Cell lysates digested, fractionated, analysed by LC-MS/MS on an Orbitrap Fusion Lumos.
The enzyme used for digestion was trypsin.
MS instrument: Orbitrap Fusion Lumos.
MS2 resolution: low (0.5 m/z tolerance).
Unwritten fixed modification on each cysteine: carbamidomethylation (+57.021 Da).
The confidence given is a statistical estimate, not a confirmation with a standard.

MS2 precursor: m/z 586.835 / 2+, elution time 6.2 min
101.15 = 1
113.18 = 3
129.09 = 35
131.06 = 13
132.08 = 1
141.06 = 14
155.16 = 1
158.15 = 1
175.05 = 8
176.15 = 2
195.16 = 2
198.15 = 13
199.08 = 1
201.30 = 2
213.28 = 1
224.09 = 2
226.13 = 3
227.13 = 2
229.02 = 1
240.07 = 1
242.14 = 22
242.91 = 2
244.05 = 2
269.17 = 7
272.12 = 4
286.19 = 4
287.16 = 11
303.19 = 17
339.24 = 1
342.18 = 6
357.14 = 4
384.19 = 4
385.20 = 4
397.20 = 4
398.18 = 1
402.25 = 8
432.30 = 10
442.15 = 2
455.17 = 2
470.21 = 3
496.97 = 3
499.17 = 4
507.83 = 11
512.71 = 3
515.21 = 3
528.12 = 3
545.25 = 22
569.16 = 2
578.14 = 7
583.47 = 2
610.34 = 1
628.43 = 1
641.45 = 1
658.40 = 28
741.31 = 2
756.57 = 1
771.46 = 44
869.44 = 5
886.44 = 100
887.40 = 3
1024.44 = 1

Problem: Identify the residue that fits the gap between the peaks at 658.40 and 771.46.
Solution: A gap of 113.06 fits leucine or isoleucine (L/I), residue mass 113.08.

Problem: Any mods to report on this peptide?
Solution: The answer is no.

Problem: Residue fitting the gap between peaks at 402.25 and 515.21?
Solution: With a residue mass of 113.08, leucine or isoleucine (L/I) matches the gap of 112.96.

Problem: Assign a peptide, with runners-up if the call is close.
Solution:
1. QTGDLLLREK (prob. 98%)

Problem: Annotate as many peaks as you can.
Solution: y1-H2O = 129.09 | b3-H2O = 269.17 | b3 = 287.16 | b4-H2O = 384.19 | b4-NH3 = 385.20 | b4 = 402.25 | y3 = 432.30 | b5 = 515.21 | y4 = 545.25 | y5 = 658.40 | y6 = 771.46 | y7 = 886.44 | y7 isotope = 887.40

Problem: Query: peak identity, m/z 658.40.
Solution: m/z 658.40 is due to y5, that is, the last 5 residues (LLREK), charge 1+.

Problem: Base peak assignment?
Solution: m/z 886.44 = y7; the last 7 residues (DLLLREK), charge 1+.